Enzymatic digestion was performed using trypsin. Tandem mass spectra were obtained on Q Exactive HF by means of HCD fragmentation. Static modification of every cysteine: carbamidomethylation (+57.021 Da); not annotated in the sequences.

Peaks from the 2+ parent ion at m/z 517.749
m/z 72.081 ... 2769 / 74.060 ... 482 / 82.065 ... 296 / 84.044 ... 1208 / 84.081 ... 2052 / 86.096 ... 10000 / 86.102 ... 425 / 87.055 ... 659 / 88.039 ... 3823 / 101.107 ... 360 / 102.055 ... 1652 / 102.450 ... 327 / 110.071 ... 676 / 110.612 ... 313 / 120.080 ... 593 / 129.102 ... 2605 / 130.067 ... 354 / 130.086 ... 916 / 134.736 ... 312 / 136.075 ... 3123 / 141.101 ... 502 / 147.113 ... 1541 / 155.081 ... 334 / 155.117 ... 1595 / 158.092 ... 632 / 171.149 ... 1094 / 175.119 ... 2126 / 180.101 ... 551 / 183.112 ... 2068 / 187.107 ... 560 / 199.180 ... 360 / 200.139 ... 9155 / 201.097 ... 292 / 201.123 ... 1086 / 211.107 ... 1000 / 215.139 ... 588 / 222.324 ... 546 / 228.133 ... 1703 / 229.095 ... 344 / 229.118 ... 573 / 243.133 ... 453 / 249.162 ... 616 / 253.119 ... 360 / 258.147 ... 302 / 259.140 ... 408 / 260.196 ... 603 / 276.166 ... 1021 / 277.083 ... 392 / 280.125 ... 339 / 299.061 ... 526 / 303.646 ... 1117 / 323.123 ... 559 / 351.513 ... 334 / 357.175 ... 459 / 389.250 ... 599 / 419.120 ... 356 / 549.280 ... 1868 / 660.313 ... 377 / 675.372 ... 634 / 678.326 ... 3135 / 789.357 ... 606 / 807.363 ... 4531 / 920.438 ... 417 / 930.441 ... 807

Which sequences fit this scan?
NLEECITR
Est. probability: 99%

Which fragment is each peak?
{"74.060": "immonium T", "84.044": "immonium E-H2O", "86.096": "immonium L/I", "87.055": "a1", "102.055": "immonium E", "158.092": "y1-NH3", "175.119": "y1", "200.139": "a2", "211.107": "b2-NH3", "215.139": "internal IT", "228.133": "b2", "243.133": "internal LE", "259.140": "y2-NH3", "276.166": "y2", "357.175": "b3", "389.250": "y3", "419.120": "internal EEC", "549.280": "y4", "660.313": "y5-H2O", "678.326": "y5", "789.357": "y6-H2O", "807.363": "y6"}

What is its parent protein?
LINE-1 retrotransposable element ORF1 protein (L1RE1, Q9UN81, Homo sapiens), residues 72 to 79.

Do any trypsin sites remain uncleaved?
It has none.

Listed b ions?
b2 and b3.